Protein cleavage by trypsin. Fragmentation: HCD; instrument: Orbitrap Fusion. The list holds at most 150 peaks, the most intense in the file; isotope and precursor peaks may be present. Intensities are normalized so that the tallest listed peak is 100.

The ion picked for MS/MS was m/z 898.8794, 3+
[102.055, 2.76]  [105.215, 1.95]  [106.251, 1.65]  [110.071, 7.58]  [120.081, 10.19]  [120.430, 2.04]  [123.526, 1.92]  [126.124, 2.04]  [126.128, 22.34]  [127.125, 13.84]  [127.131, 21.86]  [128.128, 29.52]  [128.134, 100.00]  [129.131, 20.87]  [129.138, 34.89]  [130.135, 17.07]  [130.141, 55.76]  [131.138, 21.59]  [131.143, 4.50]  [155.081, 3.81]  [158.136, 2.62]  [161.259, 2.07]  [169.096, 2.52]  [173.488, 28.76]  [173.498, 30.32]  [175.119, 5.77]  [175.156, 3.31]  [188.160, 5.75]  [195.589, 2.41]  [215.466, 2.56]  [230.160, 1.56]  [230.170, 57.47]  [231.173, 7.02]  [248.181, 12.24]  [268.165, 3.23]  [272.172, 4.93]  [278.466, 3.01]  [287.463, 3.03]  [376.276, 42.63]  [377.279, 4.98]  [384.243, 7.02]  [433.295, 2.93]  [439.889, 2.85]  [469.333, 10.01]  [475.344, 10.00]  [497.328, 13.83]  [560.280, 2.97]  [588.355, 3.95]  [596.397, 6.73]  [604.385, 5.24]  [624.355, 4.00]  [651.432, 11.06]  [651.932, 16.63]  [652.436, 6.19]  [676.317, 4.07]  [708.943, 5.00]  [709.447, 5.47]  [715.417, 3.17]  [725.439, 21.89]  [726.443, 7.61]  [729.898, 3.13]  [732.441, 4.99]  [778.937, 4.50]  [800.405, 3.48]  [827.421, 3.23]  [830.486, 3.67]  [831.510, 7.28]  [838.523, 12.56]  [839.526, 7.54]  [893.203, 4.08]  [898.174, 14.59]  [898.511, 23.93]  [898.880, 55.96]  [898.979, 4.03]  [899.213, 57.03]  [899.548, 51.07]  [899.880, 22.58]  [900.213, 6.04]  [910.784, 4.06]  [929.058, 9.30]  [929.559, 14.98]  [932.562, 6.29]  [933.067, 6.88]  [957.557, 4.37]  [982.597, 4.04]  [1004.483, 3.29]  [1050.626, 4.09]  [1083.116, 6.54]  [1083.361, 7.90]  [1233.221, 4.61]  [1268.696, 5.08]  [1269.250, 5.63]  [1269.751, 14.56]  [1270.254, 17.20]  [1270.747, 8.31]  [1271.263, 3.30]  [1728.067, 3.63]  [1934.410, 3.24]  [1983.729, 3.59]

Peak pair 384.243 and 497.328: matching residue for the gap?
gap=113.085; residue=leucine or isoleucine (L/I); residue mass=113.084

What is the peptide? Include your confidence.
- (tmt)-PGIVELPTLEDLK(tmt)VQEVK(tmt), probability 99%

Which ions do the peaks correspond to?
imm. E = 102.055, tag reporter = 126.124, tag reporter = 126.128, tag reporter = 127.125, tag reporter = 127.131, tag reporter = 128.128, tag reporter = 128.134, tag reporter = 129.131, tag reporter = 129.138, tag reporter = 130.135, tag reporter = 130.141, tag reporter = 131.138, tag reporter = 131.143, cleaved tag = 230.170, cleaved tag 13C = 231.173, y1 = 376.276, y1 13C = 377.279, b2 = 384.243, a3 = 469.333, y2 = 475.344, b3 = 497.328, b4 = 596.397, y3 = 604.385, y7++ = 651.432, y7++ 13C = 651.932, y7++ 13C2 = 652.436, y8++ = 708.943, y8++ 13C = 709.447, y4-NH3 = 715.417, b5 = 725.439, b5 13C = 726.443, y4 = 732.441, y5 = 831.510, b6 = 838.523, b6 13C = 839.526, precursor-NH3+++ = 893.203, precursor+++ = 898.880, precursor+++ 13C = 899.213, precursor+++ 13C2 = 899.548, precursor+++ 13C3 = 899.880, y12++ = 929.058, y12++ 13C = 929.559, b13++ = 932.562, b13++ 13C = 933.067

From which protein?
NADH dehydrogenase [ubiquinone] 1 alpha subcomplex subunit 8 (NDUFA8, F1SLR1), residues 79 to 96; it is shared, with other genes numbering 6.

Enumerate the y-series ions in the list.
y1, y2, y3, y4, y5, y7, y8 and y12.

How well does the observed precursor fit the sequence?
A theoretical m/z of 898.8802 puts the error at -0.9 ppm.

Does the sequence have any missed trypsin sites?
Total missed: 1 (after K13).